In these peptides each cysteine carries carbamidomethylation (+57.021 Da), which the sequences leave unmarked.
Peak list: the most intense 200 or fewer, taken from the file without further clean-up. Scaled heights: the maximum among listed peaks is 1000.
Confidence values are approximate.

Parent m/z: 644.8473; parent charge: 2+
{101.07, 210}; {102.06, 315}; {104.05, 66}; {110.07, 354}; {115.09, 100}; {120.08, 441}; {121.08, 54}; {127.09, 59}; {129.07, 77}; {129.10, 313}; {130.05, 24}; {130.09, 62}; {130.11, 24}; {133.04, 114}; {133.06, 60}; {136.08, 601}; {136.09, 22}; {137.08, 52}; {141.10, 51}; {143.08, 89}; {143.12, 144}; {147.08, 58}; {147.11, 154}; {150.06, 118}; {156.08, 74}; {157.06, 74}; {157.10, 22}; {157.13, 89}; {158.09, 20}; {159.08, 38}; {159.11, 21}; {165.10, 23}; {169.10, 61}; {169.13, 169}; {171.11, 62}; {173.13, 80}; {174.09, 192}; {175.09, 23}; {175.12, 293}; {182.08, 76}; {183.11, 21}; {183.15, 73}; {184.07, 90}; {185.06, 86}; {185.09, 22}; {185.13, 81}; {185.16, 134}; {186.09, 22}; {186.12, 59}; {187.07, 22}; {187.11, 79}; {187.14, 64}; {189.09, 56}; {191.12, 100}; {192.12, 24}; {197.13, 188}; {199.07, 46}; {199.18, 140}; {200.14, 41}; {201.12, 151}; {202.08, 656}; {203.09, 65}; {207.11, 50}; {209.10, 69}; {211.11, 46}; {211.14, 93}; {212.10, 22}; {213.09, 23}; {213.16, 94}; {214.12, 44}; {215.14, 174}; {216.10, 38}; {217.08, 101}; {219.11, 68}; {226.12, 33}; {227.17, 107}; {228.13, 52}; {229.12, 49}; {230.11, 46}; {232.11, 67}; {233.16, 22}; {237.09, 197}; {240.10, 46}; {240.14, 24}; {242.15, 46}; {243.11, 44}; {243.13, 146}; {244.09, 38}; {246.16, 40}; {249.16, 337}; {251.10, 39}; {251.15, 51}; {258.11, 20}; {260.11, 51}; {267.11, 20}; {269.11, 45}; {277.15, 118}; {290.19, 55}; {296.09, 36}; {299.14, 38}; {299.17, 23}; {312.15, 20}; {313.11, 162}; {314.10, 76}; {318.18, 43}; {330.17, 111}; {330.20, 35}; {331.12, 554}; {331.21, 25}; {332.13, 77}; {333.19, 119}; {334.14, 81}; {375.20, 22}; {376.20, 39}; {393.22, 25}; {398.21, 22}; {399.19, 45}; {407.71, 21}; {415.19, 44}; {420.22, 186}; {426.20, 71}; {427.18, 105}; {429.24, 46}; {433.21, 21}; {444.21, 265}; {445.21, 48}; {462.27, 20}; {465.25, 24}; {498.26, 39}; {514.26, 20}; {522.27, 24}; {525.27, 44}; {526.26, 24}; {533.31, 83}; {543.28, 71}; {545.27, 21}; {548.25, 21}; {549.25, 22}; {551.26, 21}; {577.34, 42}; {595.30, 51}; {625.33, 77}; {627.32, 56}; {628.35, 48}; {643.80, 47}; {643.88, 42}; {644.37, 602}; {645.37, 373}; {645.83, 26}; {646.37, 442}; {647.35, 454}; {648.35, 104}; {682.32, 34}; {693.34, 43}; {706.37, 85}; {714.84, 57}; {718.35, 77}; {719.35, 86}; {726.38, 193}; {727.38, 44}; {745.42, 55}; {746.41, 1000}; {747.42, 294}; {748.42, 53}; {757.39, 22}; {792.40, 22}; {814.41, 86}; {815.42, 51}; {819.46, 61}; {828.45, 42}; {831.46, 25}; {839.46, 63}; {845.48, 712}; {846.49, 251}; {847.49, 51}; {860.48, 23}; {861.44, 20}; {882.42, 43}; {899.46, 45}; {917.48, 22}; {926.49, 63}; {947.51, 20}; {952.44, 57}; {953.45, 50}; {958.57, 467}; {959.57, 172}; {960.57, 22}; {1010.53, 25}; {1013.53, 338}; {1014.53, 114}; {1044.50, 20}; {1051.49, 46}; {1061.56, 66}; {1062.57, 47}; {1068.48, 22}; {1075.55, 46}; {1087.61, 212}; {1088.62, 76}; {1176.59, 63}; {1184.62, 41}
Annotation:
- 175.12: y1
- 246.16: y2
- 333.19: y3
- 420.22: y4
- 533.31: y5
- 647.35: y6
- 746.41: y7
- 845.48: y8
- 958.57: y9
- 1087.61: y10
- 202.08: b2
- 331.12: b3
- 444.21: b4
- 543.28: b5
- 158.09: y1-NH3
- 828.45: y8-NH3
- 184.07: b2-H2O
- 185.06: b2-NH3
- 313.11: b3-H2O
- 314.10: b3-NH3
- 426.20: b4-H2O
- 427.18: b4-NH3
- 525.27: b5-H2O
- 174.09: a2
- 312.15: internal SEL-H2O
- 330.17: internal SEL
- 429.24: internal SELV
- 102.06: E immonium
- 175.09: a2 M+1
- 203.09: b2 M+1
- 332.13: b3 M+1
- 445.21: b4 M+1
- 648.35: y6 M+1
- 747.42: y7 M+1
- 748.42: y7 M+2
- 846.49: y8 M+1
- 847.49: y8 M+2
- 959.57: y9 M+1
- 960.57: y9 M+2
- 1088.62: y10 M+1
Putative peptide: NSELVVNLSSAR
Posterior probability: 0.99
Alternatives: n/a
Precursor mass error: +1.4 ppm; Share of listed intensity explained: 38%; Bond coverage: 10 of 11; Precursor neutral mass: 1287.680 Da; Residues whose order the peaks leave open: N1-S2

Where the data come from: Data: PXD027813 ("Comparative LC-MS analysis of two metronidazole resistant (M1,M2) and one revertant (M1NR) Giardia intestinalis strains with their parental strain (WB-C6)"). Organism of origin: Giardia lamblia ATCC 50803. Digest: trypsin. Recorded with HCD fragmentation (instrument: Q Exactive Plus).